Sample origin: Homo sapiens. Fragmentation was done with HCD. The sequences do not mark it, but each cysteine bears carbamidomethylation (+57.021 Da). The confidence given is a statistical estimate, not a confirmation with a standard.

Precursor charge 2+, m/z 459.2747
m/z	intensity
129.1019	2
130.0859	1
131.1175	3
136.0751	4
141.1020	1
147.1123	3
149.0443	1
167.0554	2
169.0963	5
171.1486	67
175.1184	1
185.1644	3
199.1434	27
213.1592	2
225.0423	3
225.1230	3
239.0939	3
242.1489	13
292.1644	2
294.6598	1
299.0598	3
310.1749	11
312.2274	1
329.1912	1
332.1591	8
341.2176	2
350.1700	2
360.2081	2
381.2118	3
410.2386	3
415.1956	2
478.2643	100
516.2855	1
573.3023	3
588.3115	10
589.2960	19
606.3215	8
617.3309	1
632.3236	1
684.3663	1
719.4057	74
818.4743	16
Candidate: VVIQPAYK, probability 0.99
Matched intensity: 90%
Source protein: OX-2 membrane glycoprotein (CD200, P41217)
Protein's organism: Homo sapiens
Matched peaks:
y1-H2O+: 129.1019
y1-NH3+: 130.0859
Y immonium: 136.0751
internal-PA-CO: 141.1020
y1+: 147.1123
internal-PA: 169.0963
a2+: 171.1486
internal-VI-CO: 185.1644
b2+: 199.1434
internal-VI: 213.1592
internal-IQ: 242.1489
y2-H2O+: 292.1644
y2+: 310.1749
b3+: 312.2274
internal-PAY: 332.1591
internal-VIQ: 341.2176
y6++: 360.2081
y3+: 381.2118
internal-IQPA: 410.2386
y4+: 478.2643
y5-NH3+: 589.2960
y5+: 606.3215
y6+: 719.4057
y7+: 818.4743